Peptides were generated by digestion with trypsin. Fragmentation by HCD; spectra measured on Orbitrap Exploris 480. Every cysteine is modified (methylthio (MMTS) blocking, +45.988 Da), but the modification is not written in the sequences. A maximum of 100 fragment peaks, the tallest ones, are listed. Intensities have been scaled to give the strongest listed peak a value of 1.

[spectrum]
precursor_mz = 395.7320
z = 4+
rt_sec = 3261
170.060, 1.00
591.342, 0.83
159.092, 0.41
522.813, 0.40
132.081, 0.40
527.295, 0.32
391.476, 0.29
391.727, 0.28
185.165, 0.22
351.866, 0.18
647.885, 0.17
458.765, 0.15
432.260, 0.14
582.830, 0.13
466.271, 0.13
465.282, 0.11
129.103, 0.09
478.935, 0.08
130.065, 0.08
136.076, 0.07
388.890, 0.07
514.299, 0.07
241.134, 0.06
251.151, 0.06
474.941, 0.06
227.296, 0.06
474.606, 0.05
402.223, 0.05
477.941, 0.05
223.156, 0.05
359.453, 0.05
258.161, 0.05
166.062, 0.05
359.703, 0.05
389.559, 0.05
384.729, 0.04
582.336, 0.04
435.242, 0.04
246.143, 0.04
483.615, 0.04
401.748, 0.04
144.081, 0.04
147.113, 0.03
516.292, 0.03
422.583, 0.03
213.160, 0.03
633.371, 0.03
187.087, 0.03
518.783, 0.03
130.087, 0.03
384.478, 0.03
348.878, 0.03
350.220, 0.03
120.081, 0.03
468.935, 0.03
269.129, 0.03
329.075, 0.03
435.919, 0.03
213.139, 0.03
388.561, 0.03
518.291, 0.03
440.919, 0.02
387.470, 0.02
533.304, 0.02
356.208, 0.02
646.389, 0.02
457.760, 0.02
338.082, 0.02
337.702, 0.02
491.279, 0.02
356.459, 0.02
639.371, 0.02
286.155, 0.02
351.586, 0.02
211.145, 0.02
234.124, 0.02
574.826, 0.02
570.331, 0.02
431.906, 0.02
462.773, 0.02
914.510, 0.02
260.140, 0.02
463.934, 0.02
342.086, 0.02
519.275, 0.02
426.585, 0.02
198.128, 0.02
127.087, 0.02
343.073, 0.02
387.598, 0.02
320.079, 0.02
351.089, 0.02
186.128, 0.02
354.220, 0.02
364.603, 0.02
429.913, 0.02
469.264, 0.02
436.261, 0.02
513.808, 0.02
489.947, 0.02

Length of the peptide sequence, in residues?
The peptide has 12 residues.

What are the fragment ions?
147.113 -> y1, 432.260 -> y3, 533.304 -> y4, 646.389 -> y5, 401.748 -> y6++, 466.271 -> y7++, 522.813 -> y8++, 348.878 -> y8+++, 591.342 -> y9++, 647.885 -> y10++, 465.282 -> y11+++, 286.155 -> b2, 129.103 -> y1-H2O, 130.087 -> y1-NH3, 914.510 -> y7-NH3, 457.760 -> y7-NH3++, 513.808 -> y8-H2O++, 514.299 -> y8-NH3++, 582.336 -> y9-H2O++, 582.830 -> y9-NH3++, 639.371 -> y10-NH3++, 518.291 -> b4-H2O, 458.765 -> b7-H2O++, 258.161 -> a2, 391.476 -> prec-NH3++++, 185.165 -> int. VI-CO, 213.160 -> int. VI, 223.156 -> int. IH-CO, 251.151 -> int. IH, 350.220 -> int. VIH, 159.092 -> imm W, 391.727 -> prec-NH3++++ M+1

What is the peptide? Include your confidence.
- WVIHIERITREK	0.99

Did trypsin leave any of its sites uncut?
No cut occurred after R7 and R10, so the count is 2.

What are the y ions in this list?
y1, y3, y4, y5, y6, y7, y8, y9, y10 and y11.